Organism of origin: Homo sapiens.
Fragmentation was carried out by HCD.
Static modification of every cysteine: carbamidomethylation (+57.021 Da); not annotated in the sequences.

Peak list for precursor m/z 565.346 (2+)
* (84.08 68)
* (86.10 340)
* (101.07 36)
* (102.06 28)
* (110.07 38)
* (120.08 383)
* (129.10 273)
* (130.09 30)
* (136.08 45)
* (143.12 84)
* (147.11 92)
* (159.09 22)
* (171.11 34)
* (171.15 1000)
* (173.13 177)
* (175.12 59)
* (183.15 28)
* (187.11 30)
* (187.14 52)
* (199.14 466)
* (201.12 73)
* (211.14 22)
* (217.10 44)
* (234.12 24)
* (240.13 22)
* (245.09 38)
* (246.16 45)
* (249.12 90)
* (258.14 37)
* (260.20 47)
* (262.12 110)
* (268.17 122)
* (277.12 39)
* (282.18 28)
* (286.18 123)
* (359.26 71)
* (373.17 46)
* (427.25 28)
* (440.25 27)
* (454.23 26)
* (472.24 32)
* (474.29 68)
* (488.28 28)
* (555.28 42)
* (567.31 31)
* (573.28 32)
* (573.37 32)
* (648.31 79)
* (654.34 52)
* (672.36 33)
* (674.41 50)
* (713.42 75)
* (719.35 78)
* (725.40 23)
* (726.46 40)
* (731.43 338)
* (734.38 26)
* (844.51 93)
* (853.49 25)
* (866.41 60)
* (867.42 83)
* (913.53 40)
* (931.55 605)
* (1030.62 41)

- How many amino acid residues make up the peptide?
  Number of residues: 11.

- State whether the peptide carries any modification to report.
  Negative.

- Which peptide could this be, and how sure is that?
  1. VVSLGTVDVLK: 0.99

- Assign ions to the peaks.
  - immonium K-NH3, 84.08
- immonium L/I, 86.10
- y1-H2O, 129.10
- y1-NH3, 130.09
- int LG-CO, 143.12
- y1, 147.11
- int LG, 171.11
- a2, 171.15
- int SL-CO, 173.13
- int VS, 187.11
- b2, 199.14
- int SL, 201.12
- int SLG-H2O, 240.13
- int SLG, 258.14
- y2, 260.20
- b3-H2O, 268.17
- b3, 286.18
- y3, 359.26
- int GTVD, 373.17
- y4, 474.29
- y6, 674.41
- y7-H2O, 713.42
- y7, 731.43
- y8, 844.51
- y9-H2O, 913.53
- y9, 931.55
- y10, 1030.62

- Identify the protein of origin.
  Cytochrome P450 20A1 (CYP20A1, Q6UW02), residues 78 to 88.

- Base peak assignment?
  Ion: a2. m/z: 171.15. Corresponds to the first 2 residues (VV), charge 1+, minus CO.